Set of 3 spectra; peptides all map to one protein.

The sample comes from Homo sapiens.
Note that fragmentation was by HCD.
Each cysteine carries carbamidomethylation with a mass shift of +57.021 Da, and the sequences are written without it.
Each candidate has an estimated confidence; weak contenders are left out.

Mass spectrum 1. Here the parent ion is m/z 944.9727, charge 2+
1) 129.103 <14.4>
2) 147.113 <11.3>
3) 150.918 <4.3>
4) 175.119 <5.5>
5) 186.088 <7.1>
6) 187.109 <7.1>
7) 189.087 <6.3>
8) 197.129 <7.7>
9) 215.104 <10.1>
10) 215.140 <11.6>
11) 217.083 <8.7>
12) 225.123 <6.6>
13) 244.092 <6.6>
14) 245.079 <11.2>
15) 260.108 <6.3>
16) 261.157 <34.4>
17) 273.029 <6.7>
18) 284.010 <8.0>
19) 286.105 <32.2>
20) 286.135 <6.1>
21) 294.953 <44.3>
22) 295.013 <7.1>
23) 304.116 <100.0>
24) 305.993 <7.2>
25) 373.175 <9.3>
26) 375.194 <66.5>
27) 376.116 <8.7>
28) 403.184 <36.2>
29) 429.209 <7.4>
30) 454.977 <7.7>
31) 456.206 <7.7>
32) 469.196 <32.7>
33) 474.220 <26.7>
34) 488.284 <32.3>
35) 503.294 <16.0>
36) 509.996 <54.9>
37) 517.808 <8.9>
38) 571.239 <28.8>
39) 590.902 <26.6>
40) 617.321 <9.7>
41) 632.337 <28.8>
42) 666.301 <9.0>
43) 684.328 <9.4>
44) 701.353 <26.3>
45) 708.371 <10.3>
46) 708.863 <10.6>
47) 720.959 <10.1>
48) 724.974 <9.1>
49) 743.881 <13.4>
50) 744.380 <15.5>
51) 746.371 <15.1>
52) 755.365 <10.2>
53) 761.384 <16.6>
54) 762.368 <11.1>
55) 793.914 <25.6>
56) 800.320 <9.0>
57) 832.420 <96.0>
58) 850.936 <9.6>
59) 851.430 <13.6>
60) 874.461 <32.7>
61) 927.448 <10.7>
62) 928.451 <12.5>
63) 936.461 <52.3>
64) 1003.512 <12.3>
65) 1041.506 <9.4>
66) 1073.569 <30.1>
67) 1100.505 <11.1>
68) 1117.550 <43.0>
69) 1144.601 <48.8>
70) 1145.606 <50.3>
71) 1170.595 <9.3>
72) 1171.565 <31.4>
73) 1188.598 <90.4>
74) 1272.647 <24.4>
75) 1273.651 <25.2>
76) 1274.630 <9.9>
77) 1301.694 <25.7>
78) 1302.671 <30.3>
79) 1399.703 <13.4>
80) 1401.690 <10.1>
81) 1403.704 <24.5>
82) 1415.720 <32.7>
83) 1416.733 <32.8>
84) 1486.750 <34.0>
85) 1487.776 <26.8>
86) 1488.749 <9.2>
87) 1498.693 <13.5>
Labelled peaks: 147.113 y1 +K; 261.157 y2 +N; 375.194 y3 +N; 488.284 y4 +L; 617.321 y5 +E; 746.371 y6 +E; 874.461 y7 +K; 1003.512 y8 +E; 1117.550 y9 +N; 1188.598 y10 +A; 1301.694 y11 +L; 1415.720 y12 +N; 708.371 y12(2+); 1486.750 y13 +A; 743.881 y13(2+); 850.936 y15(2+) +DV; 189.087 b2 +TS; 304.116 b3 +D; 403.184 b4 +V; 474.220 b5 +A; 701.353 b7 +NL; 129.103 y1-H2O; 1170.595 y10-H2O; 1171.565 y10-NH3; 286.105 b3-H2O; 456.206 b5-H2O; 571.239 b6-NH3; 684.328 b7-NH3; 755.365 b8-NH3; 936.461 prec-NH3(2+); 186.088 int AN; 187.109 int DV-CO; 215.104 int DV; 244.092 int NE; 373.175 int SDVA; 744.380 y13(2+) isotope; 851.430 y15(2+) isotope; 1416.733 y12 isotope
Best hit: TSDVANLANEKEELNNK
Reliability: 0.99
Runners-up: none

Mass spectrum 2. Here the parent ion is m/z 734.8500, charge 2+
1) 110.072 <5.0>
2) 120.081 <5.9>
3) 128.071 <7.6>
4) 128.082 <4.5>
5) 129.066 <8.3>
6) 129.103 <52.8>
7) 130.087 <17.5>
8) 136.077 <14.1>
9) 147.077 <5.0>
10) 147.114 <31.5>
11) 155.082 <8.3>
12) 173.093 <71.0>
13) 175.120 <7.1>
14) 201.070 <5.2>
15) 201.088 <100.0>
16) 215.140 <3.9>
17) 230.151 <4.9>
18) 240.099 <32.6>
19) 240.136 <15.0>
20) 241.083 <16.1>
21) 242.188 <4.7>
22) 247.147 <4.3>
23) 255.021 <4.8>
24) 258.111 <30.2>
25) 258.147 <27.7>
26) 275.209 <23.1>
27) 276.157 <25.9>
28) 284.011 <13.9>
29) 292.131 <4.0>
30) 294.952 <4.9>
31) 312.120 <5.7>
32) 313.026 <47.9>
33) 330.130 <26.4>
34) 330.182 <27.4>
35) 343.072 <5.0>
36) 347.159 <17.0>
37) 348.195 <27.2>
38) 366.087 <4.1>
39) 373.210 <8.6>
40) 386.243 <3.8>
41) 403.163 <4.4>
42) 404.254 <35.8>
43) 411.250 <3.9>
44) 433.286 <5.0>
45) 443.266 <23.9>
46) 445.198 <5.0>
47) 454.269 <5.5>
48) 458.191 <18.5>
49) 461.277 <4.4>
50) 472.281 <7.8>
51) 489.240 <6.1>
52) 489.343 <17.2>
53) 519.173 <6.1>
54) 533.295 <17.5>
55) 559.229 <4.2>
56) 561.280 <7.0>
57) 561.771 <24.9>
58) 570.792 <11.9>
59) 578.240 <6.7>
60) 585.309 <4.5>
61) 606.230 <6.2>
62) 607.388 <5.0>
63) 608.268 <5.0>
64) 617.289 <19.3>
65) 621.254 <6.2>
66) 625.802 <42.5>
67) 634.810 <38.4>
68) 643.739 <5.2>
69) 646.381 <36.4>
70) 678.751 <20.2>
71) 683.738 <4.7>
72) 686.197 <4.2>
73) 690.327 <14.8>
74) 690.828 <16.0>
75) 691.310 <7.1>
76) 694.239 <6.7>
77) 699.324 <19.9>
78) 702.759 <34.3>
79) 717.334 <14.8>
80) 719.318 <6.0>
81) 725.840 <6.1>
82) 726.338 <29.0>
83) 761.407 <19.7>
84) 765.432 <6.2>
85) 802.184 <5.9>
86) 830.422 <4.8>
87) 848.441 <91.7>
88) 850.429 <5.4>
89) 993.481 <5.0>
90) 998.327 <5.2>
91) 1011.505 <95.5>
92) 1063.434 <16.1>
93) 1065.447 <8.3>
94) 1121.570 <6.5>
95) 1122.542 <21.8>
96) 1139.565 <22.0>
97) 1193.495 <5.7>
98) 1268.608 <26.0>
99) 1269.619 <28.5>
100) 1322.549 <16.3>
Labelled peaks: 147.114 y1 +K; 276.157 y2 +E; 404.254 y3 +K; 533.295 y4 +E; 646.381 y5 +L; 761.407 y6 +D; 848.441 y7 +S; 1011.505 y8 +Y; 1139.565 y9 +Q; 1268.608 y10 +E; 634.810 y10(2+); 699.324 y11(2+) +E; 201.088 b2 +AE; 330.130 b3 +E; 458.191 b4 +Q; 621.254 b5 +Y; 1065.447 b9; 129.103 y1-H2O; 130.087 y1-NH3; 258.147 y2-H2O; 386.243 y3-H2O; 1122.542 y9-NH3; 561.280 y9-H2O(2+); 561.771 y9-NH3(2+); 625.802 y10-H2O(2+); 690.327 y11-H2O(2+); 312.120 b3-H2O; 173.093 a2; 725.840 prec-H2O(2+); 726.338 prec-NH3(2+); 240.099 int EQ-H2O; 258.111 int EQ; 292.131 int QY; 445.198 int SDLE; 136.077 immonium Y; 690.828 y11-H2O(2+) isotope; 1269.619 y10 isotope
Best hit: AEEQYSDLEKEK
Reliability: 0.99
Runners-up: none

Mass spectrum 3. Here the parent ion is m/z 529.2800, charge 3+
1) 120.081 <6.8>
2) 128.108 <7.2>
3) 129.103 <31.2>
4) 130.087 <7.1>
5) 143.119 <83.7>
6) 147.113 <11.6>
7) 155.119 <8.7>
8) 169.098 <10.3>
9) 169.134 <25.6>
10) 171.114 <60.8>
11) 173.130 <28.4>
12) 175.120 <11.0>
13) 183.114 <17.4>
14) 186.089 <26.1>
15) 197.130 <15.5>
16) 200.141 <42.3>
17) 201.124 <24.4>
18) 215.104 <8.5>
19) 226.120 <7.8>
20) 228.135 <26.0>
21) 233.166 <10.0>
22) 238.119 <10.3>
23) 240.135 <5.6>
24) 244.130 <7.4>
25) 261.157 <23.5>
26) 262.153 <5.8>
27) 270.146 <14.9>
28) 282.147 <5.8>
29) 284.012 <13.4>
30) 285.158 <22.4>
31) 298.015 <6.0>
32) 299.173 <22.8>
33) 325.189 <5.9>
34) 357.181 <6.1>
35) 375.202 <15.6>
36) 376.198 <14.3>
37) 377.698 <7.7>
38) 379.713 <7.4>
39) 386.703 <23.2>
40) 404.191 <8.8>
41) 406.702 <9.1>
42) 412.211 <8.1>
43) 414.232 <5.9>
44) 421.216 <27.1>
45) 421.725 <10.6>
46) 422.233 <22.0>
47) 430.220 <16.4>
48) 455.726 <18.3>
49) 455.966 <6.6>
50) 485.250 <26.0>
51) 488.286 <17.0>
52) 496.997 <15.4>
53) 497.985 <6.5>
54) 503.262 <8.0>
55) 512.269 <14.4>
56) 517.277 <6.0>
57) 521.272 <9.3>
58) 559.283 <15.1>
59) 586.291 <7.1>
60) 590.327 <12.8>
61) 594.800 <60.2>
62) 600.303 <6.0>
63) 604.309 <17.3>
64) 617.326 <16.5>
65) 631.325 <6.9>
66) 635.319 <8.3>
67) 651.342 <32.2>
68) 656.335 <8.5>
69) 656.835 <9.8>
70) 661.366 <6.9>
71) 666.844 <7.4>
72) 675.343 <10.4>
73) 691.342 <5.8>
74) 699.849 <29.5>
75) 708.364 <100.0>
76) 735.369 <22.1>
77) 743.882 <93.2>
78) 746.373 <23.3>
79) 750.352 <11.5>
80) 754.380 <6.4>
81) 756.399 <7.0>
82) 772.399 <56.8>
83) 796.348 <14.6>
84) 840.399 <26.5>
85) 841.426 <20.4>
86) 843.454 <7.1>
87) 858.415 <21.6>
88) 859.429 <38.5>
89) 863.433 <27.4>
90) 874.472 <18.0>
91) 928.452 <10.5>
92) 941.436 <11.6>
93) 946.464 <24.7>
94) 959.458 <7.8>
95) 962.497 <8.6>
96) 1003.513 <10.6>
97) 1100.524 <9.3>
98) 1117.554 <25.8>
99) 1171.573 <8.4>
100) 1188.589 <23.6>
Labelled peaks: 147.113 y1 +K; 261.157 y2 +N; 375.202 y3 +N; 488.286 y4 +L; 617.326 y5 +E; 746.373 y6 +E; 874.472 y7 +K; 1003.513 y8 +E; 1117.554 y9 +N; 559.283 y9(2+); 1188.589 y10 +A; 594.800 y10(2+); 651.342 y11(2+) +L; 708.364 y12(2+) +N; 743.882 y13(2+) +A; 171.114 b2 +VA; 285.158 b3 +N; 129.103 y1-H2O; 130.087 y1-NH3; 244.130 y2-NH3; 600.303 y5-NH3; 1100.524 y9-NH3; 1171.573 y10-NH3; 586.291 y10-NH3(2+); 699.849 y12-NH3(2+); 735.369 y13-NH3(2+); 143.119 a2; 186.089 int AN; 200.141 int NL-CO; 228.135 int NL; 299.173 int ANL; 357.181 int ELN
Best hit: VANLANEKEELNNK
Reliability: 0.99
Runners-up: none

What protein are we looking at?
Rho-associated protein kinase 2 (ROCK2, O75116).

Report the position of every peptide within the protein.
AEEQYSDLEKEK (932-943), TSDVANLANEKEELNNK (979-995), VANLANEKEELNNK (982-995).

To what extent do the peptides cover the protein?
Coverage by residue: 29 of 1388 (2%).